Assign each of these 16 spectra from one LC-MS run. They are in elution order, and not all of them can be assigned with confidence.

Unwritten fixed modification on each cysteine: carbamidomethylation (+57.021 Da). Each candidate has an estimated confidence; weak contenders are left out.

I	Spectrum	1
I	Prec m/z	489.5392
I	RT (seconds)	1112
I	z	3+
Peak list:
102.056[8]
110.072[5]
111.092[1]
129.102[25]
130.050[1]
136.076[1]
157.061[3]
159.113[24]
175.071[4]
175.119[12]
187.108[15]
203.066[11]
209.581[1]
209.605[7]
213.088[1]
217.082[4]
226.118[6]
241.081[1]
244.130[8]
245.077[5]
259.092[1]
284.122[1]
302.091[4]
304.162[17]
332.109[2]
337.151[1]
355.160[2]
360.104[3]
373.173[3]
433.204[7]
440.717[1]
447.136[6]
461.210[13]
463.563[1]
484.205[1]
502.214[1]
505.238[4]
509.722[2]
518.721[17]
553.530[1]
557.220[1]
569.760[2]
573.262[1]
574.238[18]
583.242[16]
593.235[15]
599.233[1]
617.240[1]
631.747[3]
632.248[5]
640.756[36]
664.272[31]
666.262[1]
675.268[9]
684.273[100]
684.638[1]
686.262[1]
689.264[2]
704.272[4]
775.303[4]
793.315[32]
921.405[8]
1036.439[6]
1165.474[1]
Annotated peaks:
- 102.06: imm(E)
- 159.11: a2
- 175.07: internal SD-CO
- 175.12: y1
- 187.11: b2
- 203.07: internal SD
- 217.08: internal DE-CO
- 241.08: internal EE-H2O
- 244.13: internal DK
- 245.08: internal DE
- 259.09: internal EE
- 284.12: b3-H2O
- 304.16: y2
- 332.11: internal SDE
- 355.16: internal EDK-H2O
- 360.10: internal DED
- 373.17: internal EDK
- 433.20: y3
- 447.14: internal SDED
- 461.21: y7²⁺
- 502.21: internal EDKE
- 509.72: y8-H2O²⁺
- 518.72: y8²⁺
- 574.24: y9-H2O²⁺
- 583.24: y9²⁺
- 593.24: y4
- 631.75: y10-H2O²⁺
- 632.25: y10-NH3²⁺
- 640.76: y10²⁺
- 664.27: y5
- 675.27: y11-H2O²⁺
- 684.27: y11²⁺
- 775.30: y6-H2O
- 793.32: y6
- 921.41: y7
- 1036.44: y8
- 1165.47: y9
Likeliest peptide: VSDEDKEACEER (confidence 99%)
Modifications: only the fixed ones; Calculated monoisotopic mass: 1465.5991 Da; Intensity explained: 84%; Neutral mass: 1465.596 Da

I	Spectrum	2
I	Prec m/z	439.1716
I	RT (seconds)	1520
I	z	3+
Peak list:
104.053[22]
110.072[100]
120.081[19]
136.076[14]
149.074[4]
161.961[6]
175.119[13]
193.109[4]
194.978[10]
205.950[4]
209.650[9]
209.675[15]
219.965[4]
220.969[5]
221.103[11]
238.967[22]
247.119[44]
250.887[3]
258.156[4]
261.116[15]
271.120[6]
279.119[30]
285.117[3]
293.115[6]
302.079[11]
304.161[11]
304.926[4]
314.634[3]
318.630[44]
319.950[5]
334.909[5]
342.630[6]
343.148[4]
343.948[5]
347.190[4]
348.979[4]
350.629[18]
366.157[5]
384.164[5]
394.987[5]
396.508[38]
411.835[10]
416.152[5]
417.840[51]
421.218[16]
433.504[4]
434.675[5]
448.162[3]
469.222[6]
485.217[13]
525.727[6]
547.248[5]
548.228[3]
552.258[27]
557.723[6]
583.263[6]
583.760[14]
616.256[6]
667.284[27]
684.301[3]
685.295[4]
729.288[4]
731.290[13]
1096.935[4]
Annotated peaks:
- 104.05: imm(M)
- 110.07: imm(H)
- 136.08: imm(Y)
- 175.12: y1
- 221.10: b2-CH4SO
- 258.16: y2-CH4SO
- 293.12: b4²⁺
- 350.63: b5²⁺
- 384.16: b3-CH4SO
- 416.15: b6²⁺
- 417.84: parent-CH4SO³⁺
- 421.22: y3-CH4SO
- 434.68: y6²⁺
- 448.16: b3
- 485.22: y3
- 552.26: y4-CH4SO
- 616.26: y4
- 667.28: y5-CH4SO
- 731.29: y5
Likeliest peptide: HM[+15.9949]YHDMYM[+15.9949]R (confidence 90%) or HM[+15.9949]YHDM[+15.9949]YMR (confidence 10%)
Modifications: oxidation on M2 and oxidation on M8; Calculated monoisotopic mass: 1314.4944 Da; Intensity explained: 45%; Neutral mass: 1314.493 Da

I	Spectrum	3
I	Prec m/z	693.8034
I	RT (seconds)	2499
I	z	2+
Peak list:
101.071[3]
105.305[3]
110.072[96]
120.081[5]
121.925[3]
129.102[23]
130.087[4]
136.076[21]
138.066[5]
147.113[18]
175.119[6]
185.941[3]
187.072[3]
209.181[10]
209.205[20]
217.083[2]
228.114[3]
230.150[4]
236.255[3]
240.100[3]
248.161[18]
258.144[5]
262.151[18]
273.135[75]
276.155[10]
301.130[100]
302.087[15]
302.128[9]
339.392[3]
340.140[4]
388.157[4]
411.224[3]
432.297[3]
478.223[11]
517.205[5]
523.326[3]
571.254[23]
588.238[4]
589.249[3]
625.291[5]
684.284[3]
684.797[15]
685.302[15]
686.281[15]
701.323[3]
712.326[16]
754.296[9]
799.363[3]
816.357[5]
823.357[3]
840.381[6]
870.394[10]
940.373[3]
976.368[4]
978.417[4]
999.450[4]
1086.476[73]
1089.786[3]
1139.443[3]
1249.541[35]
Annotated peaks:
- 110.07: imm(H)
- 129.10: y1-H2O
- 130.09: y1-NH3
- 136.08: imm(Y)
- 147.11: y1
- 217.08: internal SE
- 230.15: y2-H2O
- 248.16: y2
- 273.14: a2
- 301.13: b2
- 388.16: b3
- 411.22: y3
- 517.21: b4
- 571.25: y4
- 588.24: b5
- 684.80: parent-H2O²⁺
- 685.30: parent-H2O²⁺ iso1
- 686.28: y5
- 701.32: b6
- 799.36: y6
- 816.36: b7
- 870.39: y7
- 999.45: y8
- 1086.48: y9
- 1139.44: b9
- 1249.54: y10
Likeliest peptide: HYSEAIDCYTK (confidence 99%)
Modifications: only the fixed ones; Calculated monoisotopic mass: 1385.5922 Da; Intensity explained: 74%; Neutral mass: 1385.592 Da

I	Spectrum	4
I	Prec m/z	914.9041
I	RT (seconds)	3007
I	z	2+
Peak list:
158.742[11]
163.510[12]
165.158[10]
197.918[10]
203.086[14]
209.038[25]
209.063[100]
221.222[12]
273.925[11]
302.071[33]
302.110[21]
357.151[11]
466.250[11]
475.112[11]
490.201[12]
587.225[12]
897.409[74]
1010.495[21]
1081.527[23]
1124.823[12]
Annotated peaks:
- 203.09: b2
- 490.20: b5
- 897.41: y7
- 1010.50: y8
- 1081.53: y9
Likeliest peptide: MATADEEAISQSEYQR (confidence 90%)
Modifications: none; Calculated monoisotopic mass: 1827.7945 Da; Intensity explained: 32%; From protein: Protein kinase superfamily protein (At4g24100, A0A1P8B4A5); Position in protein: 350-365; Neutral mass: 1827.794 Da

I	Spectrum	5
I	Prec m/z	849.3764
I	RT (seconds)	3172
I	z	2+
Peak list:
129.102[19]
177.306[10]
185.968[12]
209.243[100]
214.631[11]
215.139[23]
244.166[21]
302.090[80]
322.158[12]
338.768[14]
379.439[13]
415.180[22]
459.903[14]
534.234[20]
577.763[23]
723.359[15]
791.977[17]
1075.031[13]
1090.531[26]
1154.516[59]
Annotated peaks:
- 322.16: y2
- 415.18: b4
- 534.23: y4
- 577.76: y10²⁺
- 1154.52: y10
Likeliest peptide: DDALEPADLSHPDM[+15.9949]R (confidence 90%)
Modifications: oxidation on M14; Calculated monoisotopic mass: 1696.7363 Da; Intensity explained: 26%; Neutral mass: 1696.738 Da

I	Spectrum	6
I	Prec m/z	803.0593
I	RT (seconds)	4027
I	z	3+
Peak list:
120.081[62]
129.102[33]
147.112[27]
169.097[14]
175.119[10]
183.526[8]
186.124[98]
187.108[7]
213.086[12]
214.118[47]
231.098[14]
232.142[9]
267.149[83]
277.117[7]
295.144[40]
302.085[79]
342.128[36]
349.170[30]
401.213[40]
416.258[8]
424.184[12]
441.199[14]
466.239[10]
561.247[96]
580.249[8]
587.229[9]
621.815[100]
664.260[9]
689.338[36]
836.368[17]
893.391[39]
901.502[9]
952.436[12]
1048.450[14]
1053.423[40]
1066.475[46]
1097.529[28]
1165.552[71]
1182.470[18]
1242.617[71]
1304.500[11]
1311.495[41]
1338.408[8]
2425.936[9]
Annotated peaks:
- 129.10: y1-H2O
- 147.11: y1
- 186.12: a2
- 213.09: internal PD
- 214.12: b2
- 342.13: internal PDE
- 349.17: y3
- 441.20: internal VPDE
- 561.25: y5
- 587.23: b5
- 621.82: y11²⁺
- 689.34: y6
- 901.50: y8
- 1066.48: b10
- 1097.53: y20²⁺
- 1165.55: b11
- 1242.62: y11
Likeliest peptide: NVEDELHASAVPDEVIKPDSDK (confidence 90%)
Modifications: none; Calculated monoisotopic mass: 2406.1551 Da; Intensity explained: 55%; Neutral mass: 2406.156 Da

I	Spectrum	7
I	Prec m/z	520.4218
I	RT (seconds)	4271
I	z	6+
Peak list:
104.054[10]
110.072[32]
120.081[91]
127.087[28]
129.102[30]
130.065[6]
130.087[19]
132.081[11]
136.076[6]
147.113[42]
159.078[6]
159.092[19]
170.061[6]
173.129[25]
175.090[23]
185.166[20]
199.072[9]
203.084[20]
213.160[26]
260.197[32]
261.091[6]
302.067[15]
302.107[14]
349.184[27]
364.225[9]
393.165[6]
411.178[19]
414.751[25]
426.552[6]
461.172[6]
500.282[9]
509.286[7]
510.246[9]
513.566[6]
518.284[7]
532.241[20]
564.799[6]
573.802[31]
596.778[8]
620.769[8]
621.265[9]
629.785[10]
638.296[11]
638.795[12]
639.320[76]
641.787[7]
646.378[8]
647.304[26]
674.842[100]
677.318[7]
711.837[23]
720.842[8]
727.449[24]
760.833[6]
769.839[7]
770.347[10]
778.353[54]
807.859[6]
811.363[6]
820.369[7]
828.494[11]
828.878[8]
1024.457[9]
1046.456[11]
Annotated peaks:
- 104.05: imm(M)
- 110.07: imm(H)
- 120.08: imm(F)
- 129.10: y1-H2O
- 130.09: y1-NH3
- 147.11: y1
- 159.09: imm(W)
- 175.09: internal AM-CO
- 203.08: internal AM
- 260.20: y2
- 261.09: internal ME
- 393.17: b3-H2O
- 411.18: b3
- 426.55: y10³⁺
- 461.17: internal AMEE
- 500.28: y8-H2O²⁺
- 509.29: y8²⁺
- 510.25: b4
- 518.28: y4
- 532.24: internal PATFD
- 564.80: y9-H2O²⁺
- 573.80: y9²⁺
- 596.78: b10²⁺
- 638.30: b11-H2O²⁺
- 638.80: b11-H2O²⁺ iso1
- 639.32: y10²⁺
- 646.38: y5
- 647.30: b11²⁺
- 674.84: y11²⁺
- 711.84: b12-H2O²⁺
- 720.84: b12²⁺
- 778.35: b13²⁺
- 828.88: b14²⁺
- 1024.46: b8
Likeliest peptide: WSHVTFEHPATFDTLAMEENKKEEIK (confidence 99%)
Modifications: none; Calculated monoisotopic mass: 3116.4913 Da; Intensity explained: 68%; Neutral mass: 3116.487 Da

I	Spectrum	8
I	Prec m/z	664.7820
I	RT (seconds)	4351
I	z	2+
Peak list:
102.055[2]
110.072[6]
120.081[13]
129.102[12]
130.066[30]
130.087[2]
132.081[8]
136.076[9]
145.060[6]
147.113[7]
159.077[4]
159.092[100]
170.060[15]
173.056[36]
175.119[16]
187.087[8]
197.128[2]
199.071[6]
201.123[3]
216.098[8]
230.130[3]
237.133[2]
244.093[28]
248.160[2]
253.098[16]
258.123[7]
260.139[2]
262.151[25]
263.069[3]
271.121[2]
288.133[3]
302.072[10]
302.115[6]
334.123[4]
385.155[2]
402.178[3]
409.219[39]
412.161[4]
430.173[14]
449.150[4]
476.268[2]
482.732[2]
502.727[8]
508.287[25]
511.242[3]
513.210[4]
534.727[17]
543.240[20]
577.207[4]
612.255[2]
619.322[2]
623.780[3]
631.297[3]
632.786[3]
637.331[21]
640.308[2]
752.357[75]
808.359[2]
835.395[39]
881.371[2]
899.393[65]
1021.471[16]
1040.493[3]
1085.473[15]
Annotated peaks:
- 102.06: imm(E)
- 120.08: imm(F)
- 145.06: a2
- 159.09: imm(W)
- 173.06: b2
- 175.12: y1
- 216.10: a3
- 230.13: internal AW-CO
- 244.09: b3
- 258.12: internal AW
- 262.15: y2
- 263.07: internal M[+15.9949]D
- 334.12: internal WM[+15.9949]
- 402.18: a4
- 409.22: y3
- 412.16: b4-H2O
- 430.17: b4
- 449.15: internal WM[+15.9949]D
- 508.29: y4
- 511.24: y8-CH4SO²⁺
- 513.21: b5-CH4SO
- 534.73: y8-NH3²⁺
- 543.24: y8²⁺
- 577.21: b5
- 619.32: y5-H2O
- 632.79: parent-CH4SO²⁺
- 637.33: y5
- 752.36: y6
- 835.40: y7-CH4SO
- 899.39: y7
- 1021.47: y8-CH4SO
- 1085.47: y8
Likeliest peptide: DGAWM[+15.9949]DEVFSR (confidence 99%)
Modifications: oxidation on M5; Calculated monoisotopic mass: 1327.5503 Da; Intensity explained: 77%; Neutral mass: 1327.549 Da

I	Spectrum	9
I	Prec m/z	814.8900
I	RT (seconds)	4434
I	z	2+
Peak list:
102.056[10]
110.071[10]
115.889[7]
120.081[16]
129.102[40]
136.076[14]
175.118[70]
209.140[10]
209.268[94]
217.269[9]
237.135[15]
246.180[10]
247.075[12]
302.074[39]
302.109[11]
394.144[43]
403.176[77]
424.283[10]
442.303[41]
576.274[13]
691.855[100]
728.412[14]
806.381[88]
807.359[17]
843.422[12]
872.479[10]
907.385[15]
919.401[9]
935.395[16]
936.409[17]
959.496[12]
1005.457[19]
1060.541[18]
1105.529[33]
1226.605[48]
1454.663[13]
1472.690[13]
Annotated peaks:
- 102.06: imm(E)
- 120.08: imm(F)
- 136.08: imm(Y)
- 175.12: y1
- 394.14: internal MDF
- 403.18: b3
- 806.38: parent-NH3²⁺
- 1226.61: y9
- 1454.66: b11
Likeliest peptide: RMDFIYEEELQR (confidence 90%)
Modifications: none; Calculated monoisotopic mass: 1627.7664 Da; Intensity explained: 38%; Neutral mass: 1627.765 Da

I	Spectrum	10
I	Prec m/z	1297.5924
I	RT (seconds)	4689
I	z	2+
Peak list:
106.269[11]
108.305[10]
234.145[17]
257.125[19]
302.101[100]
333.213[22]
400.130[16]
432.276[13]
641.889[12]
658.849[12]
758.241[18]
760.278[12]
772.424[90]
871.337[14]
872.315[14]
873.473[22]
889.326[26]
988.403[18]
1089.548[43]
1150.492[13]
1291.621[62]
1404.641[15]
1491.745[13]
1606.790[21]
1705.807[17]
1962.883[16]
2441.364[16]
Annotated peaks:
- 234.15: y2
- 257.13: internal QQ
- 333.21: y3
- 400.13: b3-H2O
- 432.28: y4
- 758.24: b6-H2O
- 772.42: y7
- 871.34: b7-H2O
- 872.32: b7-NH3
- 873.47: y8
- 889.33: b7
- 988.40: b8
- 1089.55: y10
- 1291.62: y12
- 1491.75: y14
- 1606.79: y15
Likeliest peptide: ECQQDDIVDSLTTSETPNEVVSK (confidence 90%)
Modifications: only the fixed ones; Calculated monoisotopic mass: 2593.1701 Da; Intensity explained: 65%; From protein: Oleoyl-acyl carrier protein thioesterase 2, chloroplastic (FATA2, Q9SV64); Position in protein: 299-321; Neutral mass: 2593.170 Da

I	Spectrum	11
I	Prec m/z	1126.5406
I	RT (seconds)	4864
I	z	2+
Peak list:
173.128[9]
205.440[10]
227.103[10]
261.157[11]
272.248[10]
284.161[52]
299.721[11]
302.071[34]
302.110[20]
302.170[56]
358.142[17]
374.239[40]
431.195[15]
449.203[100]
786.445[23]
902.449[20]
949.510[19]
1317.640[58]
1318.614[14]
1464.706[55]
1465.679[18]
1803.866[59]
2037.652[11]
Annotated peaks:
- 227.10: internal PE
- 261.16: y2
- 284.16: b3-H2O
- 302.17: b3
- 374.24: y3
- 431.20: b4-H2O
- 449.20: b4
- 786.45: y7
- 902.45: y16²⁺
- 949.51: y8
- 1464.71: y13
- 1803.87: y16
Likeliest peptide: TSLM[+15.9949]PELGEDDVYGNQILNK (confidence 90%)
Modifications: oxidation on M4; Calculated monoisotopic mass: 2251.0678 Da; Intensity explained: 68%; Neutral mass: 2251.067 Da

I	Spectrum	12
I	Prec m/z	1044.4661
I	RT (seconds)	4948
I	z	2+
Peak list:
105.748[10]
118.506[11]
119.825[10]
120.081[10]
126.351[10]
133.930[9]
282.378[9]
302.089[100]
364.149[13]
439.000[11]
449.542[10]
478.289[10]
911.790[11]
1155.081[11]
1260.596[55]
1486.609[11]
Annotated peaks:
- 120.08: imm(F)
- 364.15: b3
- 1260.60: y11
Likeliest peptide: SEFFTSEPYACEPADLPK (confidence 60%)
Neutral mass: 2086.918 Da

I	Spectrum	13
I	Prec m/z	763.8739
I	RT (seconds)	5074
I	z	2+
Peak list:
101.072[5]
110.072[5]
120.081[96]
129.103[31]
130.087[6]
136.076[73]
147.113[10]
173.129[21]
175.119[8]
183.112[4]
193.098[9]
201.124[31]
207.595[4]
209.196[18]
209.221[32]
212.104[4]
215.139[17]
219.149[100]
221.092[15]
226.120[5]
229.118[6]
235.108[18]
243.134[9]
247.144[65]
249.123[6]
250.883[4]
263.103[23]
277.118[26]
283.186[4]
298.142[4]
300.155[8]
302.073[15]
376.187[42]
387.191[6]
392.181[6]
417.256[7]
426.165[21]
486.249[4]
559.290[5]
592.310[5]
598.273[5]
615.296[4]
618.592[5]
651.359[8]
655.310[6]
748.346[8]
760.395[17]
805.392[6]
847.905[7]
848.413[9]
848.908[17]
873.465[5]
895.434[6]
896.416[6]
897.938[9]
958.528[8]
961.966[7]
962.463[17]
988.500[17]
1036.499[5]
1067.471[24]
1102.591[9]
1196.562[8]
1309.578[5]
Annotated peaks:
- 120.08: imm(F)
- 129.10: y1-H2O
- 130.09: y1-NH3
- 136.08: imm(Y)
- 147.11: y1
- 235.11: a2
- 263.10: b2
- 392.18: internal YLD
- 417.26: y3
- 426.17: b3
- 486.25: y8-NH3²⁺
- 760.40: y6
- 848.41: b7-H2O
- 873.47: y7
- 988.50: y8
Likeliest peptide: DFYLDLVEDNRK (confidence 90%)
Modifications: none; Calculated monoisotopic mass: 1525.7413 Da; Intensity explained: 34%; Neutral mass: 1525.733 Da

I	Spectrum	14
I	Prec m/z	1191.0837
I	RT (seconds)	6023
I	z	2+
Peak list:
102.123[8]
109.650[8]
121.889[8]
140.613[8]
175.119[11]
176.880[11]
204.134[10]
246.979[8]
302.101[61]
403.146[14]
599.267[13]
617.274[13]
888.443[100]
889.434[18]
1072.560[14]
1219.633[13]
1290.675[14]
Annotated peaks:
- 175.12: y1
- 302.10: internal EGD
- 403.15: b4
- 599.27: b6-H2O
- 617.27: b6
- 888.44: y8
- 1072.56: y10
- 1219.63: y11
- 1290.68: y12
Likeliest peptide: TEGDTIIVM[+15.9949]DAFALPVEGTETR (confidence 90%)
Modifications: oxidation on M9; Calculated monoisotopic mass: 2380.1468 Da; Intensity explained: 76%; From protein: COP9 signalosome complex subunit 5a (CSN5A, Q8LAZ7); Position in protein: 89-110; Neutral mass: 2380.153 Da

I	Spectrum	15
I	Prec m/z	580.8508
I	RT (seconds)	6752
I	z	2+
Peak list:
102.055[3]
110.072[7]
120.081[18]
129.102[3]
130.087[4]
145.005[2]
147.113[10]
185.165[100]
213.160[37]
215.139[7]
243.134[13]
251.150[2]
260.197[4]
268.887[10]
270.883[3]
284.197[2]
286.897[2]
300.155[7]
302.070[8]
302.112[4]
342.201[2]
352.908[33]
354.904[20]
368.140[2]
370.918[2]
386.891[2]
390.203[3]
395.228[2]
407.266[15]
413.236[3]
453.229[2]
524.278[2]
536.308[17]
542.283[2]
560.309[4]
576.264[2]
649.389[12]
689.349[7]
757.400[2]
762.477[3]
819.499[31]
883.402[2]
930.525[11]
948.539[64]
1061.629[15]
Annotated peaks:
- 102.06: imm(E)
- 120.08: imm(F)
- 129.10: y1-H2O
- 130.09: y1-NH3
- 147.11: y1
- 185.17: a2
- 213.16: b2
- 215.14: internal LE-CO
- 243.13: internal LE
- 260.20: y2
- 284.20: internal GLI
- 300.16: internal LEG
- 342.20: b3
- 390.20: internal IEF
- 407.27: y3
- 536.31: y4
- 649.39: y5
- 762.48: y6
- 819.50: y7
- 930.53: y8-H2O
- 948.54: y8
- 1061.63: y9
Likeliest peptide: VLEGLIEFLK (confidence 99%)
Modifications: none; Calculated monoisotopic mass: 1159.6853 Da; Intensity explained: 75%; Neutral mass: 1159.687 Da

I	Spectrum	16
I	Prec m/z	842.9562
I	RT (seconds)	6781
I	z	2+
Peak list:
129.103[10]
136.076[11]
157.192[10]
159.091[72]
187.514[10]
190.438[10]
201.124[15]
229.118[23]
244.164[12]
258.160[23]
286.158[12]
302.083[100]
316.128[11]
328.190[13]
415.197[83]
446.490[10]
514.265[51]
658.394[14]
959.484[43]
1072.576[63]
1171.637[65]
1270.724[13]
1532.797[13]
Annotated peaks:
- 129.10: y1-H2O
- 159.09: imm(W)
- 201.12: a2
- 229.12: b2
- 316.13: internal EW
- 415.20: b3
- 514.27: b4
- 658.39: y6
- 959.48: y8
- 1072.58: y9
- 1171.64: y10
- 1270.72: y11
Likeliest peptide: VEWVVLDWNVNAIK (confidence 90%)
Modifications: none; Calculated monoisotopic mass: 1683.8984 Da; Intensity explained: 67%; Neutral mass: 1683.898 Da

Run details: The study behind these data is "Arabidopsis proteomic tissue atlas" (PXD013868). The biological source of the sample is Arabidopsis thaliana. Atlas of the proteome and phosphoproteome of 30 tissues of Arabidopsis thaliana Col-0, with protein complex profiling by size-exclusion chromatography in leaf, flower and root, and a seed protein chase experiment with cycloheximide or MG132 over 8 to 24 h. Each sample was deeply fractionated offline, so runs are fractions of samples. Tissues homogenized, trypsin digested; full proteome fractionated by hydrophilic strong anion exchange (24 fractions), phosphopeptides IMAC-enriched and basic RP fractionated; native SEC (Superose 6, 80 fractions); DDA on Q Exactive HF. The sample: strain: Columbia-0; genotype: wild type. Proteolytic enzyme: trypsin. Fragment spectra were generated by HCD and measured on Q Exactive HF.